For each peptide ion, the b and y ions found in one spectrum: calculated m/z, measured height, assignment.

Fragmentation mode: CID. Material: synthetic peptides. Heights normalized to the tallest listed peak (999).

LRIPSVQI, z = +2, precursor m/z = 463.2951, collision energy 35
260.160 80 y2
270.192 30 b2
333.719 50 b6(2+)
359.229 10 y3
383.277 130 b3
397.748 999 b7(2+)
446.261 10 y4
543.314 70 y5
567.361 40 b5
656.398 30 y6
666.430 240 b6
794.488 200 b7

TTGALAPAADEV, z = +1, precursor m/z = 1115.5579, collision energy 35
515.282 40 b6
601.283 999 y6
612.335 20 b7
672.320 280 y7
683.372 50 b8
754.409 60 b9
785.404 30 y8
856.441 10 y9
869.436 150 b10
913.463 120 y10
998.479 370 b11

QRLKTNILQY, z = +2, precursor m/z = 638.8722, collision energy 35
285.167 95 b2
310.140 231 y2
371.222 21 b6(2+)
398.251 74 b3
423.224 116 y3
427.764 42 b7(2+)
440.250 42 y7(2+)
484.306 179 b8(2+)
526.346 294 b4
536.308 32 y4
548.335 946 b9(2+)
574.843 21 y9(2+)
627.394 84 b5
741.437 74 b6
751.398 42 y6
854.521 505 b7
879.493 21 y7
967.605 999 b8
992.578 74 y8
1095.663 21 b9

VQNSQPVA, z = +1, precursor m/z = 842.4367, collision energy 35
286.176 40 y3
342.177 50 b3
414.235 40 y4
429.209 160 b4
501.267 20 y5
557.268 999 b5
615.310 50 y6
654.321 30 b6
743.368 10 y7
753.389 460 b7